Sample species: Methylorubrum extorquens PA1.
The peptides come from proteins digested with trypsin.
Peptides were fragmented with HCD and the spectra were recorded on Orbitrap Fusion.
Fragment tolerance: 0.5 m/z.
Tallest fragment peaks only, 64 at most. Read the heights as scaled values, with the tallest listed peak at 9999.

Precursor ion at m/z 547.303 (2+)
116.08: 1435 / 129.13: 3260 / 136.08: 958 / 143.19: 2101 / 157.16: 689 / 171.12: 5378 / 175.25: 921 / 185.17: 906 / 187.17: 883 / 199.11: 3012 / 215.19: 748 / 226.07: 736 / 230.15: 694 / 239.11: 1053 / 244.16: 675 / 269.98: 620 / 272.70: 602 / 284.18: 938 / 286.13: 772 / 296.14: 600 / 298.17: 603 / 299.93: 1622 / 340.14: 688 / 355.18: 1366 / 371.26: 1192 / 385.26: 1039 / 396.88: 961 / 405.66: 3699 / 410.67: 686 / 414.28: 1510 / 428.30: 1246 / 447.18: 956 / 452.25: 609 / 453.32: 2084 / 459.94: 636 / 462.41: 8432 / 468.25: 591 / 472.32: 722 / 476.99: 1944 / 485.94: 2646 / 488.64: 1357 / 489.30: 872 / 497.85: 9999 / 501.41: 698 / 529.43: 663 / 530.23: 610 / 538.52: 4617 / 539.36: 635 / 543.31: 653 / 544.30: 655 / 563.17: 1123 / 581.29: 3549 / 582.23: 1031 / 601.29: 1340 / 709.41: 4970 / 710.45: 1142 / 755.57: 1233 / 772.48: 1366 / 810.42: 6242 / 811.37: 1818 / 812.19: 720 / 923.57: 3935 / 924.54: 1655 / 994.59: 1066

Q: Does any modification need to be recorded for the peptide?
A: None.

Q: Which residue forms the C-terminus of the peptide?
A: Arginine [R].

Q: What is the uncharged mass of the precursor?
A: 1092.591 Da; that is (m/z − 1.00728) times 2.

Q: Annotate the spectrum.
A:
| m/z | ion |
|---|---|
| 175.25 | y1 |
| 452.25 | y3 |
| 581.29 | y4 |
| 709.41 | y5 |
| 355.18 | y5++ |
| 810.42 | y6 |
| 405.66 | y6++ |
| 923.57 | y7 |
| 462.41 | y7++ |
| 994.59 | y8 |
| 497.85 | y8++ |
| 171.12 | b2 |
| 284.18 | b3 |
| 385.26 | b4 |
| 157.16 | y1-H2O |
| 396.88 | y6-H2O++ |
| 143.19 | a2 |
| 538.52 | precursor-H2O++ |
| 136.08 | imm(Y) |
| 582.23 | y4 M+1 |
| 710.45 | y5 M+1 |
| 811.37 | y6 M+1 |
| 924.54 | y7 M+1 |

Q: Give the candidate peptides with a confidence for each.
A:
- VALTKENYR	99%

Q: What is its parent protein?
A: Homospermidine synthase (KEC54_11670, A0AAX3WKM8), residues 69 to 77; the same sequence is also encoded elsewhere (other genes: 2).

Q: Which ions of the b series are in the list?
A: b2, b3 and b4.